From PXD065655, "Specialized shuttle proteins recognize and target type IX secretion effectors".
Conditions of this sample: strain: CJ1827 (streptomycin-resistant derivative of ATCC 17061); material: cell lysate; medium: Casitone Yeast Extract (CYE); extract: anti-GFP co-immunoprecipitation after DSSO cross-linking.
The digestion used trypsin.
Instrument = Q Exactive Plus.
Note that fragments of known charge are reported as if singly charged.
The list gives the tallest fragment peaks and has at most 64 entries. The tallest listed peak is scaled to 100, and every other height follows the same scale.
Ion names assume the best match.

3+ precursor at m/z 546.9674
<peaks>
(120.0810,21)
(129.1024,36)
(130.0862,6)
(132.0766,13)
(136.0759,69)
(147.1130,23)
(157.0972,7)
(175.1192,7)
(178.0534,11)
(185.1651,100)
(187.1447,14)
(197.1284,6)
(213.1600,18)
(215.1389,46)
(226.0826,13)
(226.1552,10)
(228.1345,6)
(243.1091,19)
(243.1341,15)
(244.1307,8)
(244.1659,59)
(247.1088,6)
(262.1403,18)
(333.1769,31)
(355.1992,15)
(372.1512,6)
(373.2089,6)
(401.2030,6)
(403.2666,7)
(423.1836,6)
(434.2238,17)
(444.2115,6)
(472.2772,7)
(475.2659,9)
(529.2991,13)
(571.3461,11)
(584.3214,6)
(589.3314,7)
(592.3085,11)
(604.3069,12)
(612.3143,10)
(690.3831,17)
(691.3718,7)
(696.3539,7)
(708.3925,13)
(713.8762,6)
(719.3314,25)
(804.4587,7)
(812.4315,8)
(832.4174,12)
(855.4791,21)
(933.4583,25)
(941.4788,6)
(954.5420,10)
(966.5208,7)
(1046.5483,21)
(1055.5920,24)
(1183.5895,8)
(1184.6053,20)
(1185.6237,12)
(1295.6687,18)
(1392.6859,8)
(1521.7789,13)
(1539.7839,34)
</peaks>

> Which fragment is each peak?
ion	m/z
imm. F	120.0810
y1-H2O+	129.1024
y1-NH3+	130.0862
y1+	147.1130
a2+	185.1651
b2+	213.1600
y2-H2O+	226.1552
y2+	244.1659
y3-H2O+	355.1992
int NQE	372.1512
y3+	373.2089
y4+	472.2772
y5+	571.3461
y6-NH3+	691.3718
y12++	713.8762
y7+	855.4791
y8+	954.5420
y9+	1055.5920
y11-NH3+	1295.6687

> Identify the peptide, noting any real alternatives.
VINQETVFHVVEPK
Confidence in the match: 99%
Not ruled out: none close

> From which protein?
LysM domain-containing protein (SAMN05444388_105125, A0A1M5NU33), residues 200 to 213 (other genes whose proteins hold it: 1).

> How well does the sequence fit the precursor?
We calculate m/z 546.9665, so the error is +1.6 ppm.

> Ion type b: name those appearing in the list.
b2.

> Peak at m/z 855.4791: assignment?
At m/z 855.4791: y7+, corresponding to the last 7 residues (FHVVEPK), charge 1+.